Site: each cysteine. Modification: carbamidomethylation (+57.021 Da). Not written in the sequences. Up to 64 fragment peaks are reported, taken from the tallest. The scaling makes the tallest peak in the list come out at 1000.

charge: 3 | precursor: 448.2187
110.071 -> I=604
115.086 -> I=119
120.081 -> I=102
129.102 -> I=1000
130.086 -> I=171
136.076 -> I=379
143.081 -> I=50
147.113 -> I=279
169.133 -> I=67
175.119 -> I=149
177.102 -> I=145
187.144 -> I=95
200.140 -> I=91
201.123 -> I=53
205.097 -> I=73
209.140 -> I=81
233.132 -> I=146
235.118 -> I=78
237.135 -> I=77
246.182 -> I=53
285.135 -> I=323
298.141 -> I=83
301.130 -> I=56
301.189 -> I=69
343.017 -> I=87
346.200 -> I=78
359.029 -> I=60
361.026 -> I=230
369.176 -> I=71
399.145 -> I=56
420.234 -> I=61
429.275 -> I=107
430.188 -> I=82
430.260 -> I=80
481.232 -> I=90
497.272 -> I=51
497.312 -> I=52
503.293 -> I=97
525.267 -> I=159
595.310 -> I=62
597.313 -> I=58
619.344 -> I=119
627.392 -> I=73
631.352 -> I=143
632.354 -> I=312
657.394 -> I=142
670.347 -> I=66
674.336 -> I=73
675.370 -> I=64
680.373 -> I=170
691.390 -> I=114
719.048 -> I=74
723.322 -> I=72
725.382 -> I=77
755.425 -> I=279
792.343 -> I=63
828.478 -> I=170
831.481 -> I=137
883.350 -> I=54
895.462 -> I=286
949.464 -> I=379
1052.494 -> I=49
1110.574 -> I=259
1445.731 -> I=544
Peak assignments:
y1-H2O	129.102
immonium H	110.071
y1	147.113
y1-NH3	130.086
y7	675.370
b3	399.145
y2	246.182
Top hit: CHTPATDASGVVK
ID confidence: 70%

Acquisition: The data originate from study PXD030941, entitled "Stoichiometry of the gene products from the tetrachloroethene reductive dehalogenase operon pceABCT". Proteolysis: trypsin. Acquisition instrument: Orbitrap Exploris 480.